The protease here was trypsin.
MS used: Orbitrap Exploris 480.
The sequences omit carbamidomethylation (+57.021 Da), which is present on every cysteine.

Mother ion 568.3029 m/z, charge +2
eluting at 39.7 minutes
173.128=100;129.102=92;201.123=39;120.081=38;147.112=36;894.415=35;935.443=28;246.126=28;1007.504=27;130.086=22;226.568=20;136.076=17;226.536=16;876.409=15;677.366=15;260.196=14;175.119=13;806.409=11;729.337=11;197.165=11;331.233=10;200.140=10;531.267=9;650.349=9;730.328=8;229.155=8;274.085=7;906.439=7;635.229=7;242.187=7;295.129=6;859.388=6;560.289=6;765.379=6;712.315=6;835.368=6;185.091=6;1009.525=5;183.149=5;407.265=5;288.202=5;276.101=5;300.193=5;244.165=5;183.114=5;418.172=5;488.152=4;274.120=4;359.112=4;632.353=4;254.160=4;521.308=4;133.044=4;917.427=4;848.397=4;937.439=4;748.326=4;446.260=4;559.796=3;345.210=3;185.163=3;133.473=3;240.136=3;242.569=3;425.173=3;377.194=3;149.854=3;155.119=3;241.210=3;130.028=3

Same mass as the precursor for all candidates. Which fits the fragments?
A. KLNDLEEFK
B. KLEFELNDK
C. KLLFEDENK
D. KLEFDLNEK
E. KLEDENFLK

Choice E (KLEDENFLK). The matched b and y ions number 4 for A, 5 for B, 4 for C, 5 for D and 11 for E.

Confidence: 99%
What each peak is:
120.081 → F immonium
129.102 → y1-H2O
130.086 → y1-NH3
147.112 → y1
242.187 → b2
260.196 → y2
407.265 → y3
521.308 → y4
559.796 → prec-NH3++
650.349 → y5
712.315 → b6-NH3
729.337 → b6
765.379 → y6
859.388 → b7-NH3
876.409 → b7
894.415 → y7
1007.504 → y8